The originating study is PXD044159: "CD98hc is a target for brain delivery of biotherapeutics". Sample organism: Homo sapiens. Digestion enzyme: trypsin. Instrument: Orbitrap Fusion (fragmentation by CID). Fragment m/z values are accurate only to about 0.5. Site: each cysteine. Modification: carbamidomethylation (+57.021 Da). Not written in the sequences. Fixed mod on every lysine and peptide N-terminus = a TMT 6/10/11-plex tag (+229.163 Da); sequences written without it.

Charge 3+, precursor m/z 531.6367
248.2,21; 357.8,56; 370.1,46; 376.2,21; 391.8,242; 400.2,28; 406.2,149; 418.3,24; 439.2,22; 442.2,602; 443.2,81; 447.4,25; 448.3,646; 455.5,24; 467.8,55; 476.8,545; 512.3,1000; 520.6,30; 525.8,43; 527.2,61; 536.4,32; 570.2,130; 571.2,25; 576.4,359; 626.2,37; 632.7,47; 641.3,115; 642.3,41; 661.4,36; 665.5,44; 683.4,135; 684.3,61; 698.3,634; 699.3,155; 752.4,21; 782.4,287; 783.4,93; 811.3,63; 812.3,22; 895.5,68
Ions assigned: y4 at 442.2 | y5 +Q at 570.2 | y6 +A at 641.3 | y7 +G at 698.3 | y8 +L at 811.3 | y8^2+ at 406.2 | b2 +GL at 400.2 | b5 +PGE at 683.4 | b6 +V at 782.4 | b6^2+ at 391.8 | b7 +L at 895.5 | b7^2+ at 448.3 | b8^2+ +G at 476.8 | b9^2+ +A at 512.3 | b10^2+ +Q at 576.4 | b12^2+ +P[Oxidation]G at 661.4 | b8-H2O^2+ at 467.8 | y4 13C at 443.2 | y5 13C at 571.2 | y6 13C at 642.3 | b5 13C at 684.3 | y7 13C at 699.3 | b6 13C at 783.4 | y8 13C at 812.3
Putative peptide: GLPGEVLGAQP[Oxidation]GPR
ID confidence: leaning, 75%
Neutral mass: 1591.888 Da